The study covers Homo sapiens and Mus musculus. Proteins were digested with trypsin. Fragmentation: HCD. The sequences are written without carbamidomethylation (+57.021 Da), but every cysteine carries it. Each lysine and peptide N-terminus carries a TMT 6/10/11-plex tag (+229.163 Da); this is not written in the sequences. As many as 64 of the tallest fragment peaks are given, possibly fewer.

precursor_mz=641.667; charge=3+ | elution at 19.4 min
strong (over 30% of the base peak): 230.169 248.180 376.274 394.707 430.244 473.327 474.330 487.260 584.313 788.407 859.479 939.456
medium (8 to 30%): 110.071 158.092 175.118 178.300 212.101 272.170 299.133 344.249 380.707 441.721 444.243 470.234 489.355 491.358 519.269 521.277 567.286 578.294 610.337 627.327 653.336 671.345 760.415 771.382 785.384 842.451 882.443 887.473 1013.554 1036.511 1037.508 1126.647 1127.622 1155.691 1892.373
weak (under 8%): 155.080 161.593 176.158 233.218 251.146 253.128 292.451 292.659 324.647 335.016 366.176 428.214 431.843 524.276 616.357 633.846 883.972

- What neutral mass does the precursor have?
  Result 1921.979 Da; calc: (m/z − 1.00728) × 3.

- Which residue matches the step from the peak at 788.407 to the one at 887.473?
  With a residue mass of 99.068, valine (V) matches the gap of 99.066.

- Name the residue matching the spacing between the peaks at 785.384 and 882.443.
  The gap comes to 97.059. The residue that fits is proline (P), residue mass 97.053.

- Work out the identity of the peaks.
  y(1)-NH3 at 158.09; y(1) at 175.12; whole tag at 230.17; y(5)^2 at 292.66; PNS internal at 299.13; PGPN internal at 366.18; b(5)^2 at 394.71; y(8)^2 at 441.72; b(6)^2 at 444.24; y(9)^2 at 470.23; y(4) at 487.26; b(8)^2 at 521.28; y(5)-NH3 at 567.29; y(5) at 584.31; a(3) at 616.36; b(3)-NH3 at 627.33; y(6)-H2O at 653.34; y(6) at 671.35; a(5) at 760.42; b(5)-NH3 at 771.38; y(7) at 785.38; b(5) at 788.41; a(6) at 859.48; y(8) at 882.44; b(6) at 887.47; y(9) at 939.46; y(10) at 1036.51; y(10) 13C at 1037.51

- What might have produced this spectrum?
  REESGVPGPNSPPTNR
Conf.: secure

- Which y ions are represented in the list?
  y1, y4, y5, y6, y7, y8, y9 and y10.